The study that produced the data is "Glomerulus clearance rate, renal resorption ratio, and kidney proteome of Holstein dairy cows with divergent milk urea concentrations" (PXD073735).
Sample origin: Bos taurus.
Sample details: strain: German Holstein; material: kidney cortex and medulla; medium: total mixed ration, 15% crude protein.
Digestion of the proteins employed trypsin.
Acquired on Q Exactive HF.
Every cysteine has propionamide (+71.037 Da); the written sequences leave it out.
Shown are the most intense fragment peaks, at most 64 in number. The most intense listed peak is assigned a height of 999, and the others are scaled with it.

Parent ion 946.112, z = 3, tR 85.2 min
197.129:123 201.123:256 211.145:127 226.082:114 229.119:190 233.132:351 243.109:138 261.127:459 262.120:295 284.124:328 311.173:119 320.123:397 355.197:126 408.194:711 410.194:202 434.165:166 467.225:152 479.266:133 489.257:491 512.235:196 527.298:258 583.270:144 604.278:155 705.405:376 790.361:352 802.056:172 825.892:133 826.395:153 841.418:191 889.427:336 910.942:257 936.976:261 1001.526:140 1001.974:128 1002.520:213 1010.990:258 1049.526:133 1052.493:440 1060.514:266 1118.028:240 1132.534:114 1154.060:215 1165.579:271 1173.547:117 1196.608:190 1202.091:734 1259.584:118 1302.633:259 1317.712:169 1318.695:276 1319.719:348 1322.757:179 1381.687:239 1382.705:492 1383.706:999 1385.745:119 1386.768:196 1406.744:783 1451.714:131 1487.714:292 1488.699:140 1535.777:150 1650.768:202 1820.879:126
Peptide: DGFNPADVEAGLYGQHLYVWDWQR - confident, 99%
Modifications: none | Formula: C131H178N34O38 | Bond coverage: 15 of 23 | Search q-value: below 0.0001 | Protein match: Methanethiol oxidase (SELENBP1, Q2KJ32) | Location: 212-235 | Taxon: Bos taurus | Observed mass: 2835.314 Da
Fragment ions:
197.129 123 unknown
201.123 256 unknown
211.145 127 unknown
226.082 114 unknown
229.119 190 unknown
233.132 351 unknown
243.109 138 unknown
261.127 459 unknown
262.120 295 unknown
284.124 328 internal PAD
311.173 119 unknown
320.123 397 b3
355.197 126 unknown
408.194 711 unknown
410.194 202 unknown
434.165 166 b4
467.225 152 unknown
479.266 133 unknown
489.257 491 y3
512.235 196 internal PADVE
527.298 258 unknown
583.270 144 internal PADVEA
604.278 155 y4
705.405 376 unknown
790.361 352 y5
802.056 172 unknown
825.892 133 y12 2+
826.395 153 y12 2+ M+1
841.418 191 unknown
889.427 336 y6
910.942 257 y14 2+
936.976 261 unknown
1001.526 140 unknown
1001.974 128 y16-H2O 2+
1002.520 213 unknown
1010.990 258 y16 2+
1049.526 133 unknown
1052.493 440 y7
1060.514 266 y17 2+
1118.028 240 y18 2+
1132.534 114 unknown
1154.060 215 unknown
1165.579 271 y8
1173.547 117 unknown
1196.608 190 unknown
1202.091 734 unknown
1259.584 118 unknown
1302.633 259 y9
1317.712 169 unknown
1318.695 276 unknown
1319.719 348 unknown
1322.757 179 unknown
1381.687 239 unknown
1382.705 492 unknown
1383.706 999 unknown
1385.745 119 unknown
1386.768 196 unknown
1406.744 783 unknown
1451.714 131 unknown
1487.714 292 y11
1488.699 140 unknown
1535.777 150 unknown
1650.768 202 y12
1820.879 126 y14